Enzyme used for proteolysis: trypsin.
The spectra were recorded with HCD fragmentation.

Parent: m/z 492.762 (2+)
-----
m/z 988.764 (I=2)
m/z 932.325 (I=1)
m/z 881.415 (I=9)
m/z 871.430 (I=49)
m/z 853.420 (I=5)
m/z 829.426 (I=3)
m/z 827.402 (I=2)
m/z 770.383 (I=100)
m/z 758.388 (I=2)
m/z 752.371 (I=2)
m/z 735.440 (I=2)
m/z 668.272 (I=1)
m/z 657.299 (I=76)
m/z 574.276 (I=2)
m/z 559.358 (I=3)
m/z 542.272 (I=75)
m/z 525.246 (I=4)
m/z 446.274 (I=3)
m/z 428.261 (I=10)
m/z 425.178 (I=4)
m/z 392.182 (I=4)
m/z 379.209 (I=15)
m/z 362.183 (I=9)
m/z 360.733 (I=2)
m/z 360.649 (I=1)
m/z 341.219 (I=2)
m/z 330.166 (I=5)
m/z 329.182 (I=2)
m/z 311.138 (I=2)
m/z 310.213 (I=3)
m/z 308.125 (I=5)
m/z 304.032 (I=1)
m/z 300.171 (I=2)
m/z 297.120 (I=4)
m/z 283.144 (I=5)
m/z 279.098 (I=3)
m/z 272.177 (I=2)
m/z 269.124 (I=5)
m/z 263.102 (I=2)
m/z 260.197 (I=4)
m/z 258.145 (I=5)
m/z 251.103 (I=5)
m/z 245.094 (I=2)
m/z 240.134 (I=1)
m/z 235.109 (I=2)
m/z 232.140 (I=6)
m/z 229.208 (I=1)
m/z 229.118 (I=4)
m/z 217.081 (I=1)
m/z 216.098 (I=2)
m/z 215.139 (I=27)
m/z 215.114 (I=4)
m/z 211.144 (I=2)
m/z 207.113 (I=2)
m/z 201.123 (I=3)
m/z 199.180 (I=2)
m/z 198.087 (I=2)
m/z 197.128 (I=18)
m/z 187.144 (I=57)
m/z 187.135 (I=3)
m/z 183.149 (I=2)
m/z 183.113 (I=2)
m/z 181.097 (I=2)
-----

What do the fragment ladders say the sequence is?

The precursor ion (m/z 492.762, charge 2+) has a neutral mass of 983.509 Da.

The y ladder begins at 19.018 (water plus a proton) and is read from the C-terminus:
y2 232.140: +213.122 = a gap (could be G + R, or N + V, in either order)
y3 379.209: +147.069 = F
y4 542.272: +163.063 = Y
y5 657.299: +115.027 = D
y6 770.383: +113.084 = L/I
y7 871.430: +101.047 = T
Taking the last y ion from MH+ leaves 113.09 = L/I

That gives LTLDYF<213.122>; these steps do not settle the rest. L stands for leucine or isoleucine, which have the same mass.

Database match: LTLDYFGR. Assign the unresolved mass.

213.122: GR, 213.123 by calculation
Peptide mass: 983.508 Da (calculated).

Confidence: 99%
Annotation: 187.144 is a2+, 197.128 is b2-H2O+, 201.123 is int LD-CO, 215.114 is y2-NH3+, 215.139 is b2+, 229.118 is int LD, 232.140 is y2+, 251.103 is int DY-CO, 279.098 is int DY, 283.144 is int YF-CO, 310.213 is b3-H2O+, 311.138 is int YF, 330.166 is int TLD, 362.183 is y3-NH3+, 379.209 is y3+, 392.182 is int LDY, 525.246 is y4-NH3+, 542.272 is y4+, 657.299 is y5+, 752.371 is y6-H2O+, 770.383 is y6+, 853.420 is y7-H2O+, 871.430 is y7+